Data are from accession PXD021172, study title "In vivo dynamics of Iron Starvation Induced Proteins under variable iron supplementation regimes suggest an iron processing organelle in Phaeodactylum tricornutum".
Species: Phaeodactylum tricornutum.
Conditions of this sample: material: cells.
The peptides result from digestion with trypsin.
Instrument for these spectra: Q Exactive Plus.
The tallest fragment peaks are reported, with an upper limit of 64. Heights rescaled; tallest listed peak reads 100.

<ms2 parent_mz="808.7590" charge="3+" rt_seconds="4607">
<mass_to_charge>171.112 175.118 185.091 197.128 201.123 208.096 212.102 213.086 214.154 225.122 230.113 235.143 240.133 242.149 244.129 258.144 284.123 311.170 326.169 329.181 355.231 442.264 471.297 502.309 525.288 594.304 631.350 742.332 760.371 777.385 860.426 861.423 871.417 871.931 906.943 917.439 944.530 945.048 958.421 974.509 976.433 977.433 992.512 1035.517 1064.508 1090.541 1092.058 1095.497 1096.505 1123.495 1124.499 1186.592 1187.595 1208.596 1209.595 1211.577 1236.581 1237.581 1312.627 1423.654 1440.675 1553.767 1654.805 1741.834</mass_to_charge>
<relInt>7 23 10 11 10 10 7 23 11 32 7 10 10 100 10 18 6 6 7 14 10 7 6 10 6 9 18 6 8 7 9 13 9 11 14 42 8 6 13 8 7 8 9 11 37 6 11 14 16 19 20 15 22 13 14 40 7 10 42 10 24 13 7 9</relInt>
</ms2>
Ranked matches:
- LQLSGLASTLQTFFGNDEAQKR 99%
Calculated monoisotopic mass: 2423.2445 Da
Precursor error: +4.4 ppm
Share of listed intensity explained: 62%
Bonds covered: 16 of 21
Taxon: Phaeodactylum tricornutum
Measured neutral mass: 2423.255 Da
Peak identities: 171.112 -> internal GL, 175.118 -> y1, 201.123 -> internal LS, 212.102 -> internal QT-18, 214.154 -> a2, 225.122 -> b2-17, 230.113 -> internal QT, 240.133 -> internal LSG-18, 242.149 -> b2, 258.144 -> internal LSG, 311.170 -> internal QLS-18, 329.181 -> internal QLS, 355.231 -> b3, 442.264 -> b4, 502.309 -> y4, 631.350 -> y5, 777.385 -> y13^2, 860.426 -> y7, 871.417 -> y15^2, 906.943 -> y16^2, 917.439 -> y8, 1035.517 -> y19^2, 1064.508 -> y9, 1092.058 -> y20^2, 1211.577 -> y10, 1312.627 -> y11, 1423.654 -> y12-17, 1440.675 -> y12, 1553.767 -> y13, 1654.805 -> y14, 1741.834 -> y15